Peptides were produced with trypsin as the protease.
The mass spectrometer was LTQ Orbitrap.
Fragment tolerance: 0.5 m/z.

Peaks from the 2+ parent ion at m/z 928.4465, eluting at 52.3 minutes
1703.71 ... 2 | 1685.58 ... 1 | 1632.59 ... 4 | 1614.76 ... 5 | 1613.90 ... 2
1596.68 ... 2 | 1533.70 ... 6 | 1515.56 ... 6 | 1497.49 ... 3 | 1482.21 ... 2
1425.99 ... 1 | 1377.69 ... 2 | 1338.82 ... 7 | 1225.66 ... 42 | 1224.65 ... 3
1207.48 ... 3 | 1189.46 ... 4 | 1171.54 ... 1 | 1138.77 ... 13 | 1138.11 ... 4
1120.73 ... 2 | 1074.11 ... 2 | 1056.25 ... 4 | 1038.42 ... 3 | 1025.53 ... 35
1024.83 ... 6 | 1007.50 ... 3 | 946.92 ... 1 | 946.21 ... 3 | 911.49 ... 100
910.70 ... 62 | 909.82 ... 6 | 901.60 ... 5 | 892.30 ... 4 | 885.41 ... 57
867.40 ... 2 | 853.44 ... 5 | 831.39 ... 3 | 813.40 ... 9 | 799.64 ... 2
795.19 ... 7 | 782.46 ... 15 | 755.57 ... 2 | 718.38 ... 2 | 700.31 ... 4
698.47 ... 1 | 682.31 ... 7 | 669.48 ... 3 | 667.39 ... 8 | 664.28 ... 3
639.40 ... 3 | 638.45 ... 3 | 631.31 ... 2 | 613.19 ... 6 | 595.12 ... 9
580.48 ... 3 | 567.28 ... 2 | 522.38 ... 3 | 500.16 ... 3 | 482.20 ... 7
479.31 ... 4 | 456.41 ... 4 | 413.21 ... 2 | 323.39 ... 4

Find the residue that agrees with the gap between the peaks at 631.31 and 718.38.
The gap comes to 87.07. The residue that fits is serine (S), residue mass 87.03.

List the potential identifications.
{"EEDGSLSLDGADSTGVVAK[+6.0201]": 0.99}

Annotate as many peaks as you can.
323.39: y(3)+; 479.31: y(5)+; 580.48: y(6)+; 667.39: y(7)+; 782.46: y(8)+; 853.44: y(9)+; 910.70: y(10)+; 1025.53: y(11)+; 1138.77: y(12)+; 1225.66: y(13)+; 1338.82: y(14)+; 799.64: y(17)++; 631.31: b(6)+; 718.38: b(7)+; 831.39: b(8)+; 1189.46: b(12)+; 1533.70: b(16)+; 1703.71: b(18)+; 1007.50: y(11)-H2O+; 413.21: b(4)-H2O+; 500.16: b(5)-H2O+; 613.19: b(6)-H2O+; 700.31: b(7)-H2O+; 813.40: b(8)-H2O+; 1171.54: b(12)-H2O+; 1614.76: b(17)-H2O+

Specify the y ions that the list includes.
y3, y5, y6, y7, y8, y9, y10, y11, y12, y13, y14 and y17.

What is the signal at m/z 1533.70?
The peak at m/z 1533.70 comes from b(16)+, that is, the first 16 residues (EEDGSLSLDGADSTGV), charge 1+.

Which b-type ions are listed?
b6, b7, b8, b12, b16 and b18.

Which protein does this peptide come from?
Transcription intermediary factor 1-beta (Trim28, Q62318), residues 677 to 695.